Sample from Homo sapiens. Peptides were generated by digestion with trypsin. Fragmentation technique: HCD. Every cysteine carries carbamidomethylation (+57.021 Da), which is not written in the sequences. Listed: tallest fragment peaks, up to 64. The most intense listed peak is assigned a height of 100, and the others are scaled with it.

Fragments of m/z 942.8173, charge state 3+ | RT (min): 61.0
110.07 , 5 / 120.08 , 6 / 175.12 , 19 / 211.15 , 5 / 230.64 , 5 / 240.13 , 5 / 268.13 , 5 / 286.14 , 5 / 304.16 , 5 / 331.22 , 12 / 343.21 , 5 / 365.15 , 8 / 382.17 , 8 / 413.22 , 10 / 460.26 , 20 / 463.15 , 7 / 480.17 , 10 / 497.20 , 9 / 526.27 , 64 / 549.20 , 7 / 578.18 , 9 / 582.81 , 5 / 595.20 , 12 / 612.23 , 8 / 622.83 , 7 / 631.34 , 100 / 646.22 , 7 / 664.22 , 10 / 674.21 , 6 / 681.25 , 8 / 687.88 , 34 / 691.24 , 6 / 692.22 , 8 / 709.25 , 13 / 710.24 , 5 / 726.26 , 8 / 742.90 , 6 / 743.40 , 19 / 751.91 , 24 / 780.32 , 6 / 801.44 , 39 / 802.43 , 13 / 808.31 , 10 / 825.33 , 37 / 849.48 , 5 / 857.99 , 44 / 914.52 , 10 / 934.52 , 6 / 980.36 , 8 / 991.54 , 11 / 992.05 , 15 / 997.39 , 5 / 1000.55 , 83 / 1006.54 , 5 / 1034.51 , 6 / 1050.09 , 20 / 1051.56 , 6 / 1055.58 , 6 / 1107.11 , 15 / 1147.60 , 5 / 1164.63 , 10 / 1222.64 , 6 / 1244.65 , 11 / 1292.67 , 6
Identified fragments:
- immonium H, 110.07
- y1+, 175.12
- internal-LP, 211.15
- y3++, 230.64
- internal-DGL, 286.14
- y2+, 331.22
- y6++, 413.22
- y3+, 460.26
- y8++, 526.27
- y9++, 582.81
- y10-NH3++, 622.83
- y10++, 631.34
- y11++, 687.88
- y12-H2O++, 742.90
- y12-NH3++, 743.40
- y12++, 751.91
- y13++, 801.44
- y14++, 857.99
- y15++, 914.52
- y16-NH3++, 934.52
- y17-H2O++, 991.54
- y17-NH3++, 992.05
- y17++, 1000.55
- y8-NH3+, 1034.51
- y18++, 1050.09
- y19++, 1107.11
- y9-NH3+, 1147.60
- y10-NH3+, 1244.65
Assignment: [Acetyl]-LNNDDNVDGLLVQLPLPEHIDERR [almost certain, 99%]
Mass error: -0.3 ppm | Explained intensity: 67% | Species: Homo sapiens | Neutral mass: 2825.430 Da | Order not fixed by the main ion series: L1-D5, D8-G9, P17-E18, H19-D21